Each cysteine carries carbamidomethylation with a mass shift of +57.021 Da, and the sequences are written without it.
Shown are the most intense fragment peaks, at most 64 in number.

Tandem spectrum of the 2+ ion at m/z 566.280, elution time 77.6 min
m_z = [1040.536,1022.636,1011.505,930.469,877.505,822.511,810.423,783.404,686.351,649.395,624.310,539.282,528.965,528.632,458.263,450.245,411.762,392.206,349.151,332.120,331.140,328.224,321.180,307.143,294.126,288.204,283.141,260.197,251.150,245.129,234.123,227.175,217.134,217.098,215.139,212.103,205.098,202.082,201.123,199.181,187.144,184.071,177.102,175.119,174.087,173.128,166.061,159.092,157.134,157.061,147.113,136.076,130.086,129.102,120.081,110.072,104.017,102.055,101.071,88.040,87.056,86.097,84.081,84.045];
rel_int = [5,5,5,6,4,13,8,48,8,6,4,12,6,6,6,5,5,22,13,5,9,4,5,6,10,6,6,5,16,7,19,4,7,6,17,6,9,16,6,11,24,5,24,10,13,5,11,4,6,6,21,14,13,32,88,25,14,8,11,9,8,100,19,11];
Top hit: NSFPFFASSK (99%)
Intensity explained: 40%
From protein: Rapamycin-insensitive companion of mTOR (RICTOR, Q6R327)
Protein's organism: Homo sapiens
Assigned peaks: imm(K-NH3) at 84.081 | a1 at 87.056 | imm(F) at 120.081 | y1-H2O at 129.102 | y1-NH3 at 130.086 | y1 at 147.113 | a2 at 174.087 | b2-H2O at 184.071 | b2 at 202.082 | y3 at 321.180 | b3-H2O at 331.140 | b3-NH3 at 332.120 | b3 at 349.151 | y7^2 at 392.206 | y5 at 539.282 | y6 at 686.351 | y7 at 783.404 | y8 at 930.469

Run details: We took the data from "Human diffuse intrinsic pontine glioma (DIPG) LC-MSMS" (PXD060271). Organism of origin: Homo sapiens. The sample: material: cells; extract: anti-Flag immunoprecipitation. enzyme=trypsin. Acquisition details: instrument Q Exactive HF, fragmentation HCD.